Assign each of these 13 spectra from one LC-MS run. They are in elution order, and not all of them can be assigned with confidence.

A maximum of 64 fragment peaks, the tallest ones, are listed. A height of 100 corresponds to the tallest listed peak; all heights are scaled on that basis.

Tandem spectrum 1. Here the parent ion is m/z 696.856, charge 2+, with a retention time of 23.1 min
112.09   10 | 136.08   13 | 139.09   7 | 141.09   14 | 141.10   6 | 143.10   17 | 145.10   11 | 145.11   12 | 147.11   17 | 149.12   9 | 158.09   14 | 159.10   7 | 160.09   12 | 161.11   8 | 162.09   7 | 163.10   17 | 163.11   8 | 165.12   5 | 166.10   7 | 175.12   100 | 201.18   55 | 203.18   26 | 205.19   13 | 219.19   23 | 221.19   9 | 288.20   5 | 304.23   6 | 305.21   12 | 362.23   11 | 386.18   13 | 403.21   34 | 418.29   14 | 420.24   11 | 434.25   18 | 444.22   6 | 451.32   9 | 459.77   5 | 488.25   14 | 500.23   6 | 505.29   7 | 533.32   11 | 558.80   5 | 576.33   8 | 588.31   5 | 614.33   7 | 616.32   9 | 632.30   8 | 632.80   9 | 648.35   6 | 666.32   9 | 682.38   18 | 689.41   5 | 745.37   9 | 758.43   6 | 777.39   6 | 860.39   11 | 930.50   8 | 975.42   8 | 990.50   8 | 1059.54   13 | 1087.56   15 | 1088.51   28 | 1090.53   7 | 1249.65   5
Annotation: [(175.12, "y1+"), (403.21, "y3+"), (616.32, "y5+"), (745.37, "y6+"), (860.39, "y7+"), (975.42, "y8+"), (418.29, "b1+"), (533.32, "b2+"), (648.35, "b3+"), (777.39, "b4+"), (990.50, "b6+"), (1087.56, "b7+"), (158.09, "y1-NH3+"), (386.18, "y3-NH3+"), (500.23, "y4-NH3+"), (112.09, "immonium R-NH3"), (305.21, "tag ion")]
Interpretation: (itraq8)-LDN(deam)EVNPMR (prob. 0.99)
Mods: an iTRAQ 8-plex tag on the N-terminus and deamidation on N3
Chemical formula: C51[13C]7H97N16[15N]O20S
Matched intensity: 35%
Protein: Glutamine synthetase (glnA, B0JXC2)
Order taken from the database: V5-N6

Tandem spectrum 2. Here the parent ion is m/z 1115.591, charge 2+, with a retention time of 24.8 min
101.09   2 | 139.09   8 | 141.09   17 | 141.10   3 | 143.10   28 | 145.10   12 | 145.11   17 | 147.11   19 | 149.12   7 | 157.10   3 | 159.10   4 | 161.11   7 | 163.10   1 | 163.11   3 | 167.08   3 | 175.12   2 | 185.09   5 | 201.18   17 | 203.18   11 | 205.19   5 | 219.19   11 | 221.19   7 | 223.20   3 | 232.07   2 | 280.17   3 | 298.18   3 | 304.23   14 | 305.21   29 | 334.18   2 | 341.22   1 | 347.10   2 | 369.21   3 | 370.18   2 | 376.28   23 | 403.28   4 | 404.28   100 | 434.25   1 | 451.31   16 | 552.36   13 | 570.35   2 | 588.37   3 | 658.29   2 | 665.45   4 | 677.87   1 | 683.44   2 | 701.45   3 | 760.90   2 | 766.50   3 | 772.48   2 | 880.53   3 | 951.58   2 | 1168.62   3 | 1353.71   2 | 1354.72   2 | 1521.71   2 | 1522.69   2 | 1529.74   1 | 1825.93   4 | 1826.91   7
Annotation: [(451.31, "y1+"), (552.36, "y2+"), (665.45, "y3+"), (766.50, "y4+"), (880.53, "y5+"), (951.58, "y6+"), (1168.62, "y8+"), (1825.93, "y14+"), (404.28, "b1+"), (588.37, "b3+"), (701.45, "b4+"), (772.48, "b5+"), (570.35, "b3-H2O+"), (683.44, "b4-H2O+"), (376.28, "a1+"), (280.17, "internal PSI-H2O"), (298.18, "internal PSI"), (347.10, "internal C(cam)EG"), (305.21, "tag ion")]
Interpretation: (itraq8)-VPSIAC(cam)EGC(cam)ANTITK(itraq8) picked at isotope +1 (prob. 0.99)
Mods: an iTRAQ 8-plex tag on the N-terminus, carbamidomethylation on C6, carbamidomethylation on C9 and an iTRAQ 8-plex tag on K15
Chemical formula: C80[13C]14H161N25[15N]2O30S2
Matched intensity: 47%
Protein: HMA domain-containing protein (MAE_18090, B0JWF1)
Order taken from the database: P2-S3, C6-E7, G8-C9

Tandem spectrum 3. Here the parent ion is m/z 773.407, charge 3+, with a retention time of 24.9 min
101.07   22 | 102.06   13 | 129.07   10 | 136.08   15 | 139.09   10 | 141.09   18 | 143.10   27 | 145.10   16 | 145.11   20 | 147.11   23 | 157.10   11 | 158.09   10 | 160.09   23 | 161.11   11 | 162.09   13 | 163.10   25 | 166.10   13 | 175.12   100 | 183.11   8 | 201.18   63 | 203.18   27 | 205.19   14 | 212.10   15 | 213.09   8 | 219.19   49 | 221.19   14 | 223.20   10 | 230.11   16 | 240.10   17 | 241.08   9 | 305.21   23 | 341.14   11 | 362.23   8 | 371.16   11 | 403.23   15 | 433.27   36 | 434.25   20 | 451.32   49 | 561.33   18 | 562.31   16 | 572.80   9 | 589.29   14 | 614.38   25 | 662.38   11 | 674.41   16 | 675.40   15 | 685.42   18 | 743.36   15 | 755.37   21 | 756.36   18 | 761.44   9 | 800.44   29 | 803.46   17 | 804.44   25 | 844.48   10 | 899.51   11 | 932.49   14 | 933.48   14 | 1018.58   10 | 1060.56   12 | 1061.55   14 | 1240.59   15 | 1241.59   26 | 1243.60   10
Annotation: [(451.32, "y1+"), (614.38, "y2+"), (685.42, "y3+"), (800.44, "y4+"), (899.51, "y5+"), (433.27, "b1+"), (561.33, "b2+"), (674.41, "b3+"), (803.46, "b4+"), (932.49, "b5+"), (1060.56, "b6+"), (101.07, "immonium Q"), (102.06, "immonium E"), (136.08, "immonium Y"), (305.21, "tag ion")]
Interpretation: (itraq8)-QQLEEQTQQ(deam)VDAYK(itraq8) picked at isotope +1 (prob. 0.55); (itraq8)-QQ(deam)LEEQTQQVDAYK(itraq8) picked at isotope +1 (prob. 0.30)
Protein: Protein GrpE (grpE, B0JN66)

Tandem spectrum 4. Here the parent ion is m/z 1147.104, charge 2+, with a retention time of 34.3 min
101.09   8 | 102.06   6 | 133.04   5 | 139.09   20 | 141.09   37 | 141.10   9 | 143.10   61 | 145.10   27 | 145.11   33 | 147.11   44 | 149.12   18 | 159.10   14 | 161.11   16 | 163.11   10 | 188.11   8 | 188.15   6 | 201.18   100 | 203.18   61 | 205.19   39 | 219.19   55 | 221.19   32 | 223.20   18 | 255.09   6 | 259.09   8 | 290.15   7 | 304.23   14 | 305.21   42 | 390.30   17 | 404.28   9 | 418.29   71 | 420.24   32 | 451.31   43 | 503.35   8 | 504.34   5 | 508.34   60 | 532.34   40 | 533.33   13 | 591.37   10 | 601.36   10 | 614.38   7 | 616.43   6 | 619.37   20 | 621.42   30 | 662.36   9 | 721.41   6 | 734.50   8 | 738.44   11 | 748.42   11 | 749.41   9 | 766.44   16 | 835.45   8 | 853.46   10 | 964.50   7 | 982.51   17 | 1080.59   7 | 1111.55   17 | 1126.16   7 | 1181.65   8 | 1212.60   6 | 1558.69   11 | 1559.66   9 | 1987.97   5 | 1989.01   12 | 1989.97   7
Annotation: [(451.31, "y1+"), (508.34, "y2+"), (621.42, "y3+"), (734.50, "y4+"), (1080.59, "y7+"), (1181.65, "y8+"), (418.29, "b1+"), (532.34, "b2+"), (619.37, "b3+"), (766.44, "b4+"), (853.46, "b5+"), (982.51, "b6+"), (1111.55, "b7+"), (1212.60, "b8+"), (1558.69, "b11+"), (601.36, "b3-H2O+"), (748.42, "b4-H2O+"), (749.41, "b4-NH3+"), (835.45, "b5-H2O+"), (964.50, "b6-H2O+"), (390.30, "a1+"), (504.34, "a2+"), (591.37, "a3+"), (738.44, "a4+"), (102.06, "immonium E"), (133.04, "immonium C(cam)"), (305.21, "tag ion")]
Interpretation: (itraq8)-LNSFSEETGC(cam)EILGK(itraq8) picked at isotope +1 (prob. 0.99)
Mods: an iTRAQ 8-plex tag on the N-terminus, carbamidomethylation on C10 and an iTRAQ 8-plex tag on K15
Chemical formula: C85[13C]14H162N24[15N]2O33S
Matched intensity: 39%
Protein: cysteine synthase (cysM, B0JSI1)
Order taken from the database: G9-E11

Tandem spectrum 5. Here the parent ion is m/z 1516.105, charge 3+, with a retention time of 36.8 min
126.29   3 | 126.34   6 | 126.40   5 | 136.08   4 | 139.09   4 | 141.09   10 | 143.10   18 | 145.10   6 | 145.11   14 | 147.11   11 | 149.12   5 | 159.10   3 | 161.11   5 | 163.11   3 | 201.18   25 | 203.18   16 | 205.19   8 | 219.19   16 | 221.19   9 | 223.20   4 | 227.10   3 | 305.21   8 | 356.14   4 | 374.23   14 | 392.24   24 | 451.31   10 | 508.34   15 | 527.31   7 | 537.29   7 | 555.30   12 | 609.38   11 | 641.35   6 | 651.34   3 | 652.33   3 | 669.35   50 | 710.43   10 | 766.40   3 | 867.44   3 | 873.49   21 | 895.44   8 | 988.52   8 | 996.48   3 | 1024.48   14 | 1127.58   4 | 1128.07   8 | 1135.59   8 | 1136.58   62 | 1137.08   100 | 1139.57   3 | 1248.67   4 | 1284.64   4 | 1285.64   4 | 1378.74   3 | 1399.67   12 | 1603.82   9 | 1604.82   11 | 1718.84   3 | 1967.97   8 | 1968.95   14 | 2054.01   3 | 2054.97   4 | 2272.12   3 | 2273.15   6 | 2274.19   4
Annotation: [(451.31, "y1+"), (609.38, "y3+"), (2273.15, "y17+"), (1137.08, "y17++"), (1135.59, "b9+"), (1248.67, "b10+"), (669.35, "y10-H2O++"), (1128.07, "y17-H2O++"), (1285.64, "y20-H2O++"), (1399.67, "y22-H2O++"), (305.21, "tag ion")]
Interpretation: IWQEHQLTVLMITHDIDEALFLC(cam)DRLVMM(ox)TNGPSAK(itraq8) (prob. 0.20); IWQEHQLTVLMITHDIDEALFLC(cam)DRLVM(ox)MTNGPSAK(itraq8) (prob. 0.15); IWQEHQLTVLM(ox)ITHDIDEALFLC(cam)DRLVMMTNGPSAK(itraq8) (prob. 0.10)
The fragments leave the site open.

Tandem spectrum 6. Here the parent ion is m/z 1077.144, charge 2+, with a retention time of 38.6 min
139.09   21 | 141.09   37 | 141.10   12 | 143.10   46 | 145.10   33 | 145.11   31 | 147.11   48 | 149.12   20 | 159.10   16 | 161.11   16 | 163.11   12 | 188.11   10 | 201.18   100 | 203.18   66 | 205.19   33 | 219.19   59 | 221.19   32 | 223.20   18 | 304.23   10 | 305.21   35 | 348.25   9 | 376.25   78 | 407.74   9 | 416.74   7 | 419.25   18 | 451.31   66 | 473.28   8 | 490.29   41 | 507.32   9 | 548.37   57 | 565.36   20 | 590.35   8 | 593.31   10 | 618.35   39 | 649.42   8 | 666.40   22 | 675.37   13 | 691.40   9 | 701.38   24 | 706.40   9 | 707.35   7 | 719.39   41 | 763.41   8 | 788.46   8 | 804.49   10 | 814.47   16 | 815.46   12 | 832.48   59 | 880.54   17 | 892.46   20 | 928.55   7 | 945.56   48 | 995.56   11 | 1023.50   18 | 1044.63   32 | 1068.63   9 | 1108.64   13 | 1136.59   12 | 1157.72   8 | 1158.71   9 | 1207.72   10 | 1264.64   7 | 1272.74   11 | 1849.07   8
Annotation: [(451.31, "y1+"), (565.36, "y2+"), (666.40, "y3+"), (880.54, "y5+"), (995.56, "y6+"), (1108.64, "y7+"), (1207.72, "y8+"), (376.25, "b1+"), (490.29, "b2+"), (618.35, "b3+"), (719.39, "b4+"), (832.48, "b5+"), (945.56, "b6+"), (1044.63, "b7+"), (1157.72, "b8+"), (1272.74, "b9+"), (701.38, "b4-H2O+"), (814.47, "b5-H2O+"), (815.46, "b5-NH3+"), (348.25, "a1+"), (590.35, "a3+"), (691.40, "a4+"), (804.49, "a5+"), (305.21, "tag ion"), (1158.71, "b8+ M+1")]
Interpretation: (itraq8)-ANQTIIVLDTLTNK(itraq8) picked at isotope +1 (prob. 0.99)
Mods: an iTRAQ 8-plex tag on the N-terminus and an iTRAQ 8-plex tag on K14
Chemical formula: C81[13C]14H166N24[15N]2O29
Matched intensity: 43%
Protein: TPM domain-containing protein (MAE_21700, B0JFY7)
Order taken from the database: T10-L11

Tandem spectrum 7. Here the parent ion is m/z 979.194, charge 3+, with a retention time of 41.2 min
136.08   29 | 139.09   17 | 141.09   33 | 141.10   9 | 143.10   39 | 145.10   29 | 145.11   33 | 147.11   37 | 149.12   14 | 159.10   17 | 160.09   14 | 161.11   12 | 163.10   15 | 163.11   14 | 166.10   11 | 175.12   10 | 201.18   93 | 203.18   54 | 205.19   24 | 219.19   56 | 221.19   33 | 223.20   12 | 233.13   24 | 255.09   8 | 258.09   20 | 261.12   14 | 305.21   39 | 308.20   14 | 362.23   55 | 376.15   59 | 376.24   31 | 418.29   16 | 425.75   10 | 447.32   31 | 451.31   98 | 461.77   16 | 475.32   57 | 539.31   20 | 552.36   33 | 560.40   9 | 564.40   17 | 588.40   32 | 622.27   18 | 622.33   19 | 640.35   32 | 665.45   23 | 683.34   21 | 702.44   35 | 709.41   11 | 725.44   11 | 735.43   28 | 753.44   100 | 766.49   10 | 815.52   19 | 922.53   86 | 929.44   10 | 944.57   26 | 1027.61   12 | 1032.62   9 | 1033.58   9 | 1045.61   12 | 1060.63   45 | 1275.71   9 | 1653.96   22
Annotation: [(451.31, "y1+"), (552.36, "y2+"), (665.45, "y3+"), (922.53, "y5+"), (461.77, "y5++"), (376.24, "b1+"), (539.31, "b2+"), (640.35, "b3+"), (753.44, "b4+"), (1060.63, "b7+"), (735.43, "b4-H2O+"), (725.44, "a4+"), (308.20, "internal LPP"), (376.15, "internal PYD"), (683.34, "internal PPLPYD"), (136.08, "immonium Y"), (305.21, "tag ion")]
Interpretation: (itraq8)-AYTLPPLPYDYTALEPC(cam)ITK(itraq8) picked at isotope +1 (prob. 0.90)
Mods: an iTRAQ 8-plex tag on the N-terminus, carbamidomethylation on C17 and an iTRAQ 8-plex tag on K20
Chemical formula: C123[13C]14H212N28[15N]2O38S
Matched intensity: 39%
Protein: Superoxide dismutase (sodB, B0JGF5)
Order taken from the database: P5-L7, P8-E15, P16-C17

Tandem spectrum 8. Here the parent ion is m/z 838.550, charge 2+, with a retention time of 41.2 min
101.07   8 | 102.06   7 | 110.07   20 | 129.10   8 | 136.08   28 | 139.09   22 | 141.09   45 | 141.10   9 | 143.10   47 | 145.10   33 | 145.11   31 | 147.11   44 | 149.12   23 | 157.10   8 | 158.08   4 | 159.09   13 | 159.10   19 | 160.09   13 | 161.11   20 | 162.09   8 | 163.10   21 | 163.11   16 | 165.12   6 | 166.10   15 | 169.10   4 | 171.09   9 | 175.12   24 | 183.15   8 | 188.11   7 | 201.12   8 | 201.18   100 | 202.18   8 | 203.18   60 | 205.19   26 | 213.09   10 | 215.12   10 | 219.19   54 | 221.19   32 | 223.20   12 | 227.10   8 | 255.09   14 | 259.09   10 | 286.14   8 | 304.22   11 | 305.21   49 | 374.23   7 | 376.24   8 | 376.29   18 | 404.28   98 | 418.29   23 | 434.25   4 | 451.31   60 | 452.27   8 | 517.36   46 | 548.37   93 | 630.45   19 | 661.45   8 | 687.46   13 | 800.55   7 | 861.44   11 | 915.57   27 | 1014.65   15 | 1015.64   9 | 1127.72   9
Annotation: [(451.31, "y1+"), (548.37, "y2+"), (661.45, "y3+"), (404.28, "b1+"), (517.36, "b2+"), (630.45, "b3+"), (687.46, "b4+"), (800.55, "b5+"), (915.57, "b6+"), (1014.65, "b7+"), (1127.72, "b8+"), (376.29, "a1+"), (286.14, "internal GLD"), (305.21, "tag ion")]
Interpretation: (itraq8)-VLLGLDVIPK(itraq8) picked at isotope +1 (prob. 0.99)
Mods: an iTRAQ 8-plex tag on the N-terminus and an iTRAQ 8-plex tag on K10
Chemical formula: C65[13C]14H139N17[15N]2O19
Matched intensity: 33%
Protein: Circadian clock protein KaiB homolog (kaiB, B0JSG0)
Order taken from the database: none

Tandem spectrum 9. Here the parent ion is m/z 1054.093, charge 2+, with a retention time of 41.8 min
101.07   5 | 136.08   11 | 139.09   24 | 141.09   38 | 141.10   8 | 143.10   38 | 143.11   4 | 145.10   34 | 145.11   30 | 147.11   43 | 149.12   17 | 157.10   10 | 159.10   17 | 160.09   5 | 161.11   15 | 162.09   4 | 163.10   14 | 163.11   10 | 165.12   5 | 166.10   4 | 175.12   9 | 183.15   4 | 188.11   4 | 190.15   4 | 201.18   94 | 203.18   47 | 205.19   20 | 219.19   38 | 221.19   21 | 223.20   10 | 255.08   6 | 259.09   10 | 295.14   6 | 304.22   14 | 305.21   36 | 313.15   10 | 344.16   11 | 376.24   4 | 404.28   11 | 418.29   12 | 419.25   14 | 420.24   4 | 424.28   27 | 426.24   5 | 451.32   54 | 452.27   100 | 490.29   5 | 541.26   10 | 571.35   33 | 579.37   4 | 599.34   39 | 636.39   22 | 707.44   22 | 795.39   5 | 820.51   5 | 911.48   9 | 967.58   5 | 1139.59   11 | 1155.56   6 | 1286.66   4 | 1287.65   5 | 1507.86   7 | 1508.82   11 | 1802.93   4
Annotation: [(451.32, "y1+"), (579.37, "y2+"), (636.39, "y3+"), (707.44, "y4+"), (820.51, "y5+"), (967.58, "y6+"), (452.27, "b1+"), (599.34, "b2+"), (911.48, "b5+"), (1139.59, "b7+"), (1286.66, "b8+"), (424.28, "a1+"), (571.35, "a2+"), (313.15, "internal PSQ"), (101.07, "immonium Q"), (305.21, "tag ion"), (1287.65, "b8+ M+1")]
Interpretation: (itraq8)-FFPSQLDFIAGQK(itraq8) picked at isotope +1 (prob. 0.99)
Mods: an iTRAQ 8-plex tag on the N-terminus and an iTRAQ 8-plex tag on K13
Chemical formula: C86[13C]14H152N22[15N]2O25
Matched intensity: 35%
Protein: Blue-copper-protein-like protein (MAE_17220, B0JW64)
Order taken from the database: P3-Q5, L6-D7

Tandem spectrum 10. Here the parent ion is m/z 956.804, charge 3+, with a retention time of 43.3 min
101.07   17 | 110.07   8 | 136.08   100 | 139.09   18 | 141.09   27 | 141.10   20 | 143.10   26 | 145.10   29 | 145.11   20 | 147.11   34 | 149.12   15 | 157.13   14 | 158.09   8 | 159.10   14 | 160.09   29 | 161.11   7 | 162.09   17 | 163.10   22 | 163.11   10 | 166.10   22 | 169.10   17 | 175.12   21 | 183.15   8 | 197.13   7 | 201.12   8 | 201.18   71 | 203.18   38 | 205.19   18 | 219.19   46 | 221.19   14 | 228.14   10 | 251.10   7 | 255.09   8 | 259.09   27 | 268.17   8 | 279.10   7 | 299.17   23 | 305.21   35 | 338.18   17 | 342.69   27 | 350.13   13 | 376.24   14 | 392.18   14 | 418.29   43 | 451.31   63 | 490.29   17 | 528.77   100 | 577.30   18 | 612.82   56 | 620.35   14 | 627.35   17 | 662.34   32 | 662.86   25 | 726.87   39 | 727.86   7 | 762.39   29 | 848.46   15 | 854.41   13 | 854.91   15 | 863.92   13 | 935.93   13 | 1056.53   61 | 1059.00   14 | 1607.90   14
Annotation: [(376.24, "b1+"), (490.29, "b2+"), (627.35, "b3+"), (342.69, "b4++"), (1056.53, "b8+"), (528.77, "b8++"), (577.30, "b9++"), (612.82, "b10++"), (662.34, "b11++"), (726.87, "b12++"), (762.39, "b13++"), (1059.00, "b18++"), (201.12, "y2-H2O+"), (854.41, "b15-H2O++"), (854.91, "b15-NH3++"), (935.93, "b16-H2O++"), (268.17, "internal PAV"), (299.17, "internal AIN"), (350.13, "internal DYA"), (392.18, "internal YID"), (110.07, "immonium H"), (136.08, "immonium Y"), (305.21, "tag ion")]
Interpretation: (itraq8)-ANHGLSGDPAVEAN(deam)SYIDYAINALS picked at isotope +1 (prob. 0.80); (itraq8)-ANHGLSGDPAVEANSYIDYAIN(deam)ALS picked at isotope +1 (prob. 0.05)
Protein: Phycocyanin alpha subunit (cpcA1, B0JHB6)

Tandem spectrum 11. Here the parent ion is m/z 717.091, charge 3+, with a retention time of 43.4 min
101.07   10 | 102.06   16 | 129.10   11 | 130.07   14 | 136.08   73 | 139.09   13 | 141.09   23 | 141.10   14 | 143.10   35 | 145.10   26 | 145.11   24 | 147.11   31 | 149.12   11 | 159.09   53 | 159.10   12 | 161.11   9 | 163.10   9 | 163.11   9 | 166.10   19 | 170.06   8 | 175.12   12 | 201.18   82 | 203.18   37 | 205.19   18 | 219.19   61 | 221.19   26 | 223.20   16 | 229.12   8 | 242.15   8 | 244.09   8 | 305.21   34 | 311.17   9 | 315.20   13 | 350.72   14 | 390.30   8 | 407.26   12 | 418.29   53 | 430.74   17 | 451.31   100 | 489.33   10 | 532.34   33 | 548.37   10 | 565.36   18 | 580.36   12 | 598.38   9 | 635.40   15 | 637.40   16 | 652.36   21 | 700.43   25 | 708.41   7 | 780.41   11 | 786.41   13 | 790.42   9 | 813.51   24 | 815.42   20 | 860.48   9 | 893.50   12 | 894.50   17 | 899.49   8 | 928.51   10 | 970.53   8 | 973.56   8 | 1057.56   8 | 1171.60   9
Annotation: [(451.31, "y1+"), (580.36, "y2+"), (708.41, "y3+"), (894.50, "y4+"), (418.29, "b1+"), (532.34, "b2+"), (700.43, "b4+"), (813.51, "b5+"), (390.30, "a1+"), (101.07, "immonium Q"), (102.06, "immonium E"), (159.09, "immonium W"), (305.21, "tag ion")]
Interpretation: (itraq8)-INPAILQSLWQEK(itraq8) picked at isotope +1 (prob. 0.98)
Mods: an iTRAQ 8-plex tag on the N-terminus and an iTRAQ 8-plex tag on K13
Chemical formula: C85[13C]14H162N24[15N]2O26
Matched intensity: 30%
Protein: McyD protein (mcyD, B0JPV8)
Order taken from the database: P3-A4, L6-L9

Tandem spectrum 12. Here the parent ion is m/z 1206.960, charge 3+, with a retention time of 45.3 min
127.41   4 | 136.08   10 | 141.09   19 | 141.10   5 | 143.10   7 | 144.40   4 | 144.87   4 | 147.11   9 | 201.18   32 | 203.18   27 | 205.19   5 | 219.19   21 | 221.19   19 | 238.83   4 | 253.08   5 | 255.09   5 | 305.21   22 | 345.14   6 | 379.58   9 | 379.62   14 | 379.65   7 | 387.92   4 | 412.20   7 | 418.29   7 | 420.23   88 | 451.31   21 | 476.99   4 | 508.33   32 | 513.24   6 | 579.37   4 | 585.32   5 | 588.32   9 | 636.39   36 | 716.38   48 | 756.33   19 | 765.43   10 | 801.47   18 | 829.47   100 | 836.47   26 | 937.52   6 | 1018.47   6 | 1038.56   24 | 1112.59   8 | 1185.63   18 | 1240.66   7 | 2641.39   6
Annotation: [(451.31, "y1+"), (508.33, "y2+"), (579.37, "y3+"), (636.39, "y4+"), (765.43, "y5+"), (836.47, "y6+"), (1038.56, "y8+"), (1185.63, "y9+"), (420.23, "b1+"), (588.32, "b3+"), (716.38, "b4+"), (829.47, "b5+"), (1112.59, "b7+"), (1240.66, "b9+"), (801.47, "a5+"), (513.24, "internal PWGAT"), (136.08, "immonium Y"), (305.21, "tag ion")]
Interpretation: (itraq8)-DPAQLPWGATGADYVVESTGLFTTAEGAGK(itraq8) picked at isotope +1 (prob. 0.99)
Mods: an iTRAQ 8-plex tag on the N-terminus and an iTRAQ 8-plex tag on K30
Chemical formula: C148[13C]14H249N39[15N]2O52
Matched intensity: 64%
Protein: Glyceraldehyde-3-phosphate dehydrogenase (MAE_34890, B0JMM6)
Order taken from the database: P2-A3, P6-W7, G8-A9, T10-L21

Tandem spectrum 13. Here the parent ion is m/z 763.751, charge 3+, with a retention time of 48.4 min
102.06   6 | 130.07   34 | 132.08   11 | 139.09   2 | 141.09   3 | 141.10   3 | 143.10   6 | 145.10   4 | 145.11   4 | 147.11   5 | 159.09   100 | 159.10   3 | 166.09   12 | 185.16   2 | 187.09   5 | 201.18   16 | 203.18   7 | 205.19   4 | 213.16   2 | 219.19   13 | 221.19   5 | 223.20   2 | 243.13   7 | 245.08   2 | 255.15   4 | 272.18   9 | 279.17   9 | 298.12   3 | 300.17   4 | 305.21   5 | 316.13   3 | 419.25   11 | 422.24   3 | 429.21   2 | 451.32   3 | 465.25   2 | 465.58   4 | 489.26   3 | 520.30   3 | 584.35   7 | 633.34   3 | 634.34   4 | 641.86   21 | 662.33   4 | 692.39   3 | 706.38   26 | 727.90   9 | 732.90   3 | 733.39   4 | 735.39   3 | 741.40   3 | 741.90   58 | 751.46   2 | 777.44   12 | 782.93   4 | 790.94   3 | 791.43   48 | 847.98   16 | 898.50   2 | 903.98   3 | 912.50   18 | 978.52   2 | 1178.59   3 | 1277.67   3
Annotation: [(166.09, "y1+"), (279.17, "y2+"), (465.25, "y3+"), (777.44, "y10++"), (419.25, "b1+"), (520.30, "b2+"), (634.34, "b3+"), (735.39, "b4+"), (584.35, "b5++"), (641.86, "b6++"), (706.38, "b7++"), (741.90, "b8++"), (791.43, "b9++"), (847.98, "b10++"), (912.50, "b11++"), (633.34, "b6-NH3++"), (732.90, "b8-H2O++"), (733.39, "b8-NH3++"), (782.93, "b9-NH3++"), (903.98, "b11-NH3++"), (185.16, "internal VL-CO"), (213.16, "internal VL"), (243.13, "internal LE"), (245.08, "internal DE"), (272.18, "internal WL-CO"), (300.17, "internal WL"), (316.13, "internal EW"), (429.21, "internal LEW"), (102.06, "immonium E"), (159.09, "immonium W"), (305.21, "tag ion")]
Interpretation: (itraq8)-NTNTK(itraq8)DEAVLEWLF picked at isotope +1 (prob. 0.99)
Mods: an iTRAQ 8-plex tag on the N-terminus and an iTRAQ 8-plex tag on K5
Chemical formula: C90[13C]14H162N24[15N]2O31
Matched intensity: 69%
Protein: Rho termination factor-like N-terminal domain-containing protein (MAE_06000, B0JPB1)
Order taken from the database: none

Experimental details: Sample organism: Microcystis aeruginosa. Experimental condition: strain: FACHB-905; material: cells; medium: BG-11 with varied phosphorus; time: 7 days; mixed conditions: phosphorus 5.4 mg/L (2 replicates), 0.054 mg/L (3 replicates), 0 mg/L (3 replicates); fraction: SCX fraction 5. Enzyme: trypsin. Acquisition: HCD on Q Exactive HF.